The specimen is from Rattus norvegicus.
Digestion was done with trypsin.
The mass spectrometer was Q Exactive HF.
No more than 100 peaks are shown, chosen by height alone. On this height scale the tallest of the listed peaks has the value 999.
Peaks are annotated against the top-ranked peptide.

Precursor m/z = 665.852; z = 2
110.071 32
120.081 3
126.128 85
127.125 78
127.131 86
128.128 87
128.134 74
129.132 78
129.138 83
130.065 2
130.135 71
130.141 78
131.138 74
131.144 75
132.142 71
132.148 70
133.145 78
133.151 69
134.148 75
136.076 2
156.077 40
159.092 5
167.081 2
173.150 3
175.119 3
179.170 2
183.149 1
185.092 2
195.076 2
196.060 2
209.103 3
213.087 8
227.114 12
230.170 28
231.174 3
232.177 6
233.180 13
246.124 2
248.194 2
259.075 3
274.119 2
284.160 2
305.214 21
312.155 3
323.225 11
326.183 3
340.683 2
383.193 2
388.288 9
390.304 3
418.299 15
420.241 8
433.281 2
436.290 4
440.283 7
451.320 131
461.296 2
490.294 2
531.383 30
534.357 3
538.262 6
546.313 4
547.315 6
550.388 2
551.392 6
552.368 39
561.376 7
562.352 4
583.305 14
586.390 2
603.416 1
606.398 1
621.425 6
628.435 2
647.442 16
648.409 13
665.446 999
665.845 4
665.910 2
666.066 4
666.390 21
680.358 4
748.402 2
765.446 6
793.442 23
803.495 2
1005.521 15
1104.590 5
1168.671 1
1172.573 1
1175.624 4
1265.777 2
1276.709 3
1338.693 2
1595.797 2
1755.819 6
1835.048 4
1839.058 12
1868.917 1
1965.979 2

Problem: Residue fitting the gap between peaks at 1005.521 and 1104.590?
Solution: A gap of 99.069 fits valine (V), residue mass 99.068.

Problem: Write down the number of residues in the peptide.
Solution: It has 9 residues.

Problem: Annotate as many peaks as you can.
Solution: 156.077 y1 +H, 227.114 y2 +A, 326.183 y3 +V, 538.262 y5 +PD, 748.402 y7 +PL, 420.241 b1 +(+304.21)-D, 583.305 b2 +Y, 680.358 b3 +P, 793.442 b4 +L, 1005.521 b6 +PD, 1104.590 b7 +V, 1175.624 b8 +A, 209.103 y2-H2O, 765.446 a4, 312.155 int(PDV), 383.193 int(PDVA), 110.071 imm. H, 136.076 imm. Y, 305.214 cleaved tag, 126.128 reporter ion, 127.125 reporter ion, 127.131 reporter ion, 128.128 reporter ion, 128.134 reporter ion, 129.132 reporter ion, 129.138 reporter ion, 130.135 reporter ion, 130.141 reporter ion, 131.138 reporter ion, 131.144 reporter ion, 132.142 reporter ion, 132.148 reporter ion, 133.145 reporter ion, 133.151 reporter ion, 134.148 reporter ion

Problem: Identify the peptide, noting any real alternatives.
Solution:
- (+304.21)-DYPLPDVAH (secure)

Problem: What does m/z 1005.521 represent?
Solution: m/z: 1005.521 | Ion: b6 | Description: the first 6 residues (DYPLPD), charge 1+